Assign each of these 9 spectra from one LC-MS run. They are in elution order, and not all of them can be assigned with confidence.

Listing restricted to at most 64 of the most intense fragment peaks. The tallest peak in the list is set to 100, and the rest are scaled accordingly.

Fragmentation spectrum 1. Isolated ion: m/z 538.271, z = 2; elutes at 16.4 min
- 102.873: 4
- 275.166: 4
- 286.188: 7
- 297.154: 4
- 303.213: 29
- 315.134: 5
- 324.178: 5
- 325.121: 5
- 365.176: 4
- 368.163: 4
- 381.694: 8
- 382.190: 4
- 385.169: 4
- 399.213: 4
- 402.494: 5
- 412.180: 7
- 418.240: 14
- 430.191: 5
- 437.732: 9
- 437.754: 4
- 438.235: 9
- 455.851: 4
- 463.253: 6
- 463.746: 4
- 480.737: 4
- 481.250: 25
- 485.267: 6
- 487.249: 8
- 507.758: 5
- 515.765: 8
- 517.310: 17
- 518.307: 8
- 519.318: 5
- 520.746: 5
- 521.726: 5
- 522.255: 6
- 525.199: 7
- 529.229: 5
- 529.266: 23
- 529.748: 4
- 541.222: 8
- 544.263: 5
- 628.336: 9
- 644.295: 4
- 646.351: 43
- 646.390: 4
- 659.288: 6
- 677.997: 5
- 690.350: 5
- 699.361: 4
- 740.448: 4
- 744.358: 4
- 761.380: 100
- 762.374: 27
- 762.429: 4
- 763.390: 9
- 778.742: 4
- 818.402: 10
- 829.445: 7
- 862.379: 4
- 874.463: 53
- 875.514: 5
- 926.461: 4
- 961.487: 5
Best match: no peptide assigned

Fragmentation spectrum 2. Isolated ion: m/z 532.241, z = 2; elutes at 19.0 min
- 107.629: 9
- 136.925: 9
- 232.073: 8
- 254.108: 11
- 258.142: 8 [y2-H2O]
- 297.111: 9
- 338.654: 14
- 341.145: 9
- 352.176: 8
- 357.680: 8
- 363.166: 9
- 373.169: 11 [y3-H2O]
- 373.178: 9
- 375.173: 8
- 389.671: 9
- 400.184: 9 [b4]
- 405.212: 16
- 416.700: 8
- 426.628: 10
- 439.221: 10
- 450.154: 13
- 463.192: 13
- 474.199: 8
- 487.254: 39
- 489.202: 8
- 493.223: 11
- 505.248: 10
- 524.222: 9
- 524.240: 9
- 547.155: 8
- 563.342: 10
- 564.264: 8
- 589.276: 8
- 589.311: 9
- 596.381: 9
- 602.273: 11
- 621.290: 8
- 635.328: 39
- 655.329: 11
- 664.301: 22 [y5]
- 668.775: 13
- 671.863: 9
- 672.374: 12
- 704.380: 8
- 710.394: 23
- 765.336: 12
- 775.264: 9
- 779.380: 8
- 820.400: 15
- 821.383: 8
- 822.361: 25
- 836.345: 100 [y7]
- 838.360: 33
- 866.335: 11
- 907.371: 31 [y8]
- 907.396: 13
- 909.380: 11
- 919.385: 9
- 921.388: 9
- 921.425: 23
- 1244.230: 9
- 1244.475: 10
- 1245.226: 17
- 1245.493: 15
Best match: [Carbamidomethyl]-VAGDC[Carbamidomethyl]LDEK, low

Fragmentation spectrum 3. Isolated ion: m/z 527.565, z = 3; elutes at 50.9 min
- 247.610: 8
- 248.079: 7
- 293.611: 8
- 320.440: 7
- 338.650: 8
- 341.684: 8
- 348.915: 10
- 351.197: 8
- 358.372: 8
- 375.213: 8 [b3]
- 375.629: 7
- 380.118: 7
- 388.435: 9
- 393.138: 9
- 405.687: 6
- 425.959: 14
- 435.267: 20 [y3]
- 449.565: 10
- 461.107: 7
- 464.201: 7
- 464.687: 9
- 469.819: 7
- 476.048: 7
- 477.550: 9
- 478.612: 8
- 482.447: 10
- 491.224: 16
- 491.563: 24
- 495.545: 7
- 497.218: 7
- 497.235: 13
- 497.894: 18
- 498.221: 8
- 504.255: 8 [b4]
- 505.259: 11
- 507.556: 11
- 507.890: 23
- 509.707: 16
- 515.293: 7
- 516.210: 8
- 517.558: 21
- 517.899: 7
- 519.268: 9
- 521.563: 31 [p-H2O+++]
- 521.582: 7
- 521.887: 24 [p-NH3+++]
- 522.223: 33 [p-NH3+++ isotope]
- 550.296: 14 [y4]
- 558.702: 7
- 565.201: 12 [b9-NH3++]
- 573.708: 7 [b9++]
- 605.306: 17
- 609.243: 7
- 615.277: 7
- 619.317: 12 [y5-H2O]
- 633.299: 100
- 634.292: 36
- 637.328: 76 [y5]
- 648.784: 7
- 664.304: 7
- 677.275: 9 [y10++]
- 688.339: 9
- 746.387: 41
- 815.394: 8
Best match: ARFEELC[Carbamidomethyl]SDLFR with a calcium ion in place of two protons (+37.947 Da) (unlocalised), fairly high

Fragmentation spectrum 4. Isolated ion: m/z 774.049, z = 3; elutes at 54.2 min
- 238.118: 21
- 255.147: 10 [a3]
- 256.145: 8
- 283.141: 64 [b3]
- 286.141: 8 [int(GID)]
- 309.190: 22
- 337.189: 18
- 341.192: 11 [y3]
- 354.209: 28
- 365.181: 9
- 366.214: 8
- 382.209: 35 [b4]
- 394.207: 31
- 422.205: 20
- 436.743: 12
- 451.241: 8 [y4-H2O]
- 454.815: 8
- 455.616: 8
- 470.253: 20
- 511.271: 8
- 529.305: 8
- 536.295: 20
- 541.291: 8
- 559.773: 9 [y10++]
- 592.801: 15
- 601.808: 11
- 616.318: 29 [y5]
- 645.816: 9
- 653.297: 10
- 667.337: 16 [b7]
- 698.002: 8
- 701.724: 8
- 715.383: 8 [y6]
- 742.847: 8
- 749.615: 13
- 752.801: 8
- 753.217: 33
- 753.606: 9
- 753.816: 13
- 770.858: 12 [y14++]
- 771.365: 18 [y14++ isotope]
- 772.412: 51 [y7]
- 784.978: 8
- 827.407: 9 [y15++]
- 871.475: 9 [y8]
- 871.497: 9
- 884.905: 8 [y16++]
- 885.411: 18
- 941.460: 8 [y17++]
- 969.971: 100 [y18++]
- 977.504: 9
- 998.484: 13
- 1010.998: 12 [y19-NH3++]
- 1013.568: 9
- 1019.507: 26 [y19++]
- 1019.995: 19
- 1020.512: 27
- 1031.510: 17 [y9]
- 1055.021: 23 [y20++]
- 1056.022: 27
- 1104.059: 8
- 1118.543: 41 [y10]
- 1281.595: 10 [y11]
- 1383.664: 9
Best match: [Carbamidomethyl]-GPAVGIDLGTTYSC[Carbamidomethyl]VGVFQHGK, medium

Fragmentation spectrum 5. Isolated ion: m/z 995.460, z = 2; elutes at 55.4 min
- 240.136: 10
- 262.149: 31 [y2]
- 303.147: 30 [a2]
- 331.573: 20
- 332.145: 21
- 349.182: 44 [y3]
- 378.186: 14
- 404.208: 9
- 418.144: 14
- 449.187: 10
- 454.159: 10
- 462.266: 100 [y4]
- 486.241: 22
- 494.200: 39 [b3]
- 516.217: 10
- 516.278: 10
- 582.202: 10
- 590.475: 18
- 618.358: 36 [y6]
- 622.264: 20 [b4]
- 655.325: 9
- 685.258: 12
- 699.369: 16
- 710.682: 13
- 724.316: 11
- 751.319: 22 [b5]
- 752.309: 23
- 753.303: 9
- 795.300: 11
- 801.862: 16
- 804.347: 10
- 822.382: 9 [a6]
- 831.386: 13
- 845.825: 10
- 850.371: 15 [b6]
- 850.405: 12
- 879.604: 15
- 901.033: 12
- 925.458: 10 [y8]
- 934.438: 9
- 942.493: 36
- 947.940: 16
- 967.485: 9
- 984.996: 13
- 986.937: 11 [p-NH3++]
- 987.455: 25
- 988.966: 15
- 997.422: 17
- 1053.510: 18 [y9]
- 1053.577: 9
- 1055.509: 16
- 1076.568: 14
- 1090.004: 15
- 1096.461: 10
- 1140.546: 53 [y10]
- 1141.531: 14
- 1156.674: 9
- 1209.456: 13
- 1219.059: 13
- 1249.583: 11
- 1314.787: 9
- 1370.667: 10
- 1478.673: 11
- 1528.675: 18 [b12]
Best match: [Carbamidomethyl]-IC[Carbamidomethyl]YQEVSQC[Carbamidomethyl]FGVLSSR, medium

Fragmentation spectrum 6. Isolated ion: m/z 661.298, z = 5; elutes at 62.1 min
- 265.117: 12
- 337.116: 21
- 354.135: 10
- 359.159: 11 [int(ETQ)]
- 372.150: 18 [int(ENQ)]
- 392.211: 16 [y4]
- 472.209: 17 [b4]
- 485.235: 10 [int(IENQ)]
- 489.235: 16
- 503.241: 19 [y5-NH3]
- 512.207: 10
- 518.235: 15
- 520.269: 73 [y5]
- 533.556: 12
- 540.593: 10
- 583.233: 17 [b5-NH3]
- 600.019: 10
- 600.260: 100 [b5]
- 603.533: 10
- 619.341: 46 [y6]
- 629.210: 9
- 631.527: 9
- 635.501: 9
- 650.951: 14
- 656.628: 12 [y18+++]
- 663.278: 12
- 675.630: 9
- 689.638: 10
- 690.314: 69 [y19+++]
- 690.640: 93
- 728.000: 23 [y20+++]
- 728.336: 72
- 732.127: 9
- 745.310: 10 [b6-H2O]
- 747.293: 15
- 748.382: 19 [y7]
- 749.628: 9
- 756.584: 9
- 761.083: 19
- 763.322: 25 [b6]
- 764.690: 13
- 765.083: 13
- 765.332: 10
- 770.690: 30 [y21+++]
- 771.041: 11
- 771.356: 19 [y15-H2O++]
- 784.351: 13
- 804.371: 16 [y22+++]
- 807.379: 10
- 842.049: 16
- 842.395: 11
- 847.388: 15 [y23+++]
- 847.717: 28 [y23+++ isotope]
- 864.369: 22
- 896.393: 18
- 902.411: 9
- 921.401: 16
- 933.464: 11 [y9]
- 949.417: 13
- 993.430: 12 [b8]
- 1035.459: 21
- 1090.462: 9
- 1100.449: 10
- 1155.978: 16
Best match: DIENQYETQITQIEHEVSSSGQEVQSSAK with a calcium ion in place of two protons (+37.947 Da) (unlocalised), low

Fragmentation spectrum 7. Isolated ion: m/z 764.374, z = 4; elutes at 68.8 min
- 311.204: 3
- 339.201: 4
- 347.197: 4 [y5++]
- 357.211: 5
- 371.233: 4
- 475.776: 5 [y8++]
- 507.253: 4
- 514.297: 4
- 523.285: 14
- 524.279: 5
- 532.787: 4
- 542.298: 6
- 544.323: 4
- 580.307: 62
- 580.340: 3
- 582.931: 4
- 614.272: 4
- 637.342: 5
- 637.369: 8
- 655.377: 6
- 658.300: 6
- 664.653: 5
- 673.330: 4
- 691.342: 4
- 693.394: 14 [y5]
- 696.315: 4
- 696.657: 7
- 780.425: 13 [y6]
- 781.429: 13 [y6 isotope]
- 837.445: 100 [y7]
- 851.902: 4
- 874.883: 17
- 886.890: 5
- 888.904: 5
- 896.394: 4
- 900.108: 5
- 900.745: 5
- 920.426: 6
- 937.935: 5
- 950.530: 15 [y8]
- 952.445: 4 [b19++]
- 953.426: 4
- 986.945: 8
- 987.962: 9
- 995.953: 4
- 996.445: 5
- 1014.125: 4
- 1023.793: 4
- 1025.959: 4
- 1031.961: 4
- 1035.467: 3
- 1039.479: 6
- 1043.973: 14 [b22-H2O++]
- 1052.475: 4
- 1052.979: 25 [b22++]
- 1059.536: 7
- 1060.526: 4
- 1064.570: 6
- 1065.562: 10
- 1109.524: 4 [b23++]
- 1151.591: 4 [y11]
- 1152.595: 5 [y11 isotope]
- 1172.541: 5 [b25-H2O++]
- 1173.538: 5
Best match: DGSDSLEGFVLC[Carbamidomethyl]HSIAGGTGSGLGSYLLER, low

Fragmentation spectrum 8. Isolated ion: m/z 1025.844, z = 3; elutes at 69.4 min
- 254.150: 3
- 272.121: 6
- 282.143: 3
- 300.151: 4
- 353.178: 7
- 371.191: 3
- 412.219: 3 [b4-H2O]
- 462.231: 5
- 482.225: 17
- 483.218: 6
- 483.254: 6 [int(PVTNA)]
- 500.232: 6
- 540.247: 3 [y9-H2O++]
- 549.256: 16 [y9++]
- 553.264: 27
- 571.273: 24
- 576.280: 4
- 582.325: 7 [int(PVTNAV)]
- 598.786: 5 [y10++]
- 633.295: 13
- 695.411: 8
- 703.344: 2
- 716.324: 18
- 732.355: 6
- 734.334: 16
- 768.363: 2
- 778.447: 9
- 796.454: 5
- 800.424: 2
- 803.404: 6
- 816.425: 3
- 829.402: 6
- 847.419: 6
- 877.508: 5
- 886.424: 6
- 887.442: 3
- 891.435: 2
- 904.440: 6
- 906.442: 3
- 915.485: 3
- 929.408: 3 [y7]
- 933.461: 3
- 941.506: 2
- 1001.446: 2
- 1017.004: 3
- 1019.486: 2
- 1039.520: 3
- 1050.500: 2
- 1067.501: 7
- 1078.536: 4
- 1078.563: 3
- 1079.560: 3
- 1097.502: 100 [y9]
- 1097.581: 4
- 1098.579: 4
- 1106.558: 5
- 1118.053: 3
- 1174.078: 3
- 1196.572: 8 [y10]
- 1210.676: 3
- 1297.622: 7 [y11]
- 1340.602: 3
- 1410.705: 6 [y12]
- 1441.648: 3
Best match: KETAEAFLGHPVTNAVITVPAYFNDSQR, low

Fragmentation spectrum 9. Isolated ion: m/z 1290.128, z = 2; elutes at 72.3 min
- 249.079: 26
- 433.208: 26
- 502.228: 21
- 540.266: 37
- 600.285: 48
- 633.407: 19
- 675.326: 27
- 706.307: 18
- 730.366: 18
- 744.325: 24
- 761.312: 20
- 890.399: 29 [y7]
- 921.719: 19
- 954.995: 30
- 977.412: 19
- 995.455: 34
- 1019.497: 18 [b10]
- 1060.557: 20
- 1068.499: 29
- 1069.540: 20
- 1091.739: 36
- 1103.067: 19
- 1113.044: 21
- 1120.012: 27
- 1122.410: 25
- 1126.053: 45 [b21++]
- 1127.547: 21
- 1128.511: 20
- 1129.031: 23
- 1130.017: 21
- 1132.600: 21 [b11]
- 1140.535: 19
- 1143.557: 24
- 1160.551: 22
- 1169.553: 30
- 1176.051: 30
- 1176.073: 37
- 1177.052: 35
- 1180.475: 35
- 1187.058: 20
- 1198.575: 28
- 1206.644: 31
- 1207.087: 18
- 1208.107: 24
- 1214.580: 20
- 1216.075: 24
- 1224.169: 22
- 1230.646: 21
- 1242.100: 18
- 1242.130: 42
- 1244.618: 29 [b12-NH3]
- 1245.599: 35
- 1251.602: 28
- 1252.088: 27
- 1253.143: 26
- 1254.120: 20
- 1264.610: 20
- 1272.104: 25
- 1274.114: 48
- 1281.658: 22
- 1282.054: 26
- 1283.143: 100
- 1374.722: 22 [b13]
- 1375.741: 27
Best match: RTLSSSTQASLEIDSLFEGIDFY, low

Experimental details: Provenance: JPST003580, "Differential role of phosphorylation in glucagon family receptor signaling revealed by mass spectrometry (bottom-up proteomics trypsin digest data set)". The biological source of the sample is Homo sapiens. The sample: strain: FreeStyle 293-F; material: cells; treatment: vehicle (DMSO); time: 10 min. The protease here was trypsin.